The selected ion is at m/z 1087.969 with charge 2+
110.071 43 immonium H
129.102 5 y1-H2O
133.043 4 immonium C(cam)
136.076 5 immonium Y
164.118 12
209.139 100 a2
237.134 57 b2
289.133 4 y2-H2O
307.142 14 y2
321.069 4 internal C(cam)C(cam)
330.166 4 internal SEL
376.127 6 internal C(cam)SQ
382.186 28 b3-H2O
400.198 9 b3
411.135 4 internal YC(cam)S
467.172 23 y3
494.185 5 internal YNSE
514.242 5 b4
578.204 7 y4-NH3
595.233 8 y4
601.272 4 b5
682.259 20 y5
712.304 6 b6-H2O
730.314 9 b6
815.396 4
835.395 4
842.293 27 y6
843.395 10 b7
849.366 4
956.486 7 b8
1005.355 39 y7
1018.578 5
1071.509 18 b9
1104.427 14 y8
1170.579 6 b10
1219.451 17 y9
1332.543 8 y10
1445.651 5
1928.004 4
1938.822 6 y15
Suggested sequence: HVYNSELLDVYC(cam)SQC(cam)C(cam)K - 99%
PTMs: carbamidomethylation on C12, carbamidomethylation on C15 and carbamidomethylation on C16 | Chemical formula: C91H139N25O31S3 | Calculated monoisotopic mass: 2173.9231 Da | Intensity explained: 93% | Measured neutral mass: 2173.923 Da

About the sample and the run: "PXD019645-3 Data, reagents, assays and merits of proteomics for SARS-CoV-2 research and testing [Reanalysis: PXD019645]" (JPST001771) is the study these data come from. Sample details: material: cells. Proteins were cut into peptides with trypsin. Instrument for these spectra: Orbitrap Fusion Lumos.